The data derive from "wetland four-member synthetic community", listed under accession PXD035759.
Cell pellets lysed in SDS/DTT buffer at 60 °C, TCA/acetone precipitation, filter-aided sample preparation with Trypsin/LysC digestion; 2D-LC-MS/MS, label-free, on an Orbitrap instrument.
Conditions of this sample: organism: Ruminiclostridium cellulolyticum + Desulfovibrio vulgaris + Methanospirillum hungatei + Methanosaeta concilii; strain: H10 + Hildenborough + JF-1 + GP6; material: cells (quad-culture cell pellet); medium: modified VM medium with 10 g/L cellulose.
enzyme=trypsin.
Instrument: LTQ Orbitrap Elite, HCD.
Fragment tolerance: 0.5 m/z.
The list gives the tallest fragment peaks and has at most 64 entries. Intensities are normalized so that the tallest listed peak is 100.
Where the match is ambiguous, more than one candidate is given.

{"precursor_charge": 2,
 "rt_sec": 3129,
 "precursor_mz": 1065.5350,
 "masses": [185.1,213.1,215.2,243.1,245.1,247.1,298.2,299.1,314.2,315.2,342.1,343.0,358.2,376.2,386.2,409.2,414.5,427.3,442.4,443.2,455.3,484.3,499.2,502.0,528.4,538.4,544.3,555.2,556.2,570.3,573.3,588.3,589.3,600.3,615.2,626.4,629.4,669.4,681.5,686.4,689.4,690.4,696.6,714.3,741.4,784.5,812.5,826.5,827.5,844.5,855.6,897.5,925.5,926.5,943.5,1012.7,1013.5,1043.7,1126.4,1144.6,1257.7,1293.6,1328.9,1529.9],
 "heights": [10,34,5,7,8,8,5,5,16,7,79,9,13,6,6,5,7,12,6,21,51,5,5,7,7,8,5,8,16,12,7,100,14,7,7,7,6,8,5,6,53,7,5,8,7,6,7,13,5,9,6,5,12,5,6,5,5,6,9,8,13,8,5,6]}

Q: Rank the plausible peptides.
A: LALMDAAGTVSNIALTPDELD - secure

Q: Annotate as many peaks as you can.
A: 588.3 is y5 | 689.4 is y6 | 589.3 is y5 isotope | 1257.7 is b13 | 358.2 is y3-H2O | 826.5 is b9-H2O | 570.3 is y5-H2O | 925.5 is b10-H2O | 185.1 is b2 | 844.5 is b9 | 1126.4 is b12-H2O | 1144.6 is b12 | 247.1 is y2 | 690.4 is y6 isotope | 686.4 is b7 | 943.5 is b10 | 376.2 is y3 | 784.5 is y7-H2O | 1012.7 is b11-H2O | 298.2 is b3 | 827.5 is b9-H2O isotope | 544.3 is b5 | 926.5 is b10-H2O isotope

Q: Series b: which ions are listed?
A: b2, b3, b5, b7, b9, b10, b12 and b13.

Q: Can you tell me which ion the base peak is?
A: The ion y5 accounts for m/z 588.3: the last 5 residues (PDELD), charge 1+.

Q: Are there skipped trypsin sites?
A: Zero missed sites.

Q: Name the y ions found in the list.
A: y2, y3, y5 and y6.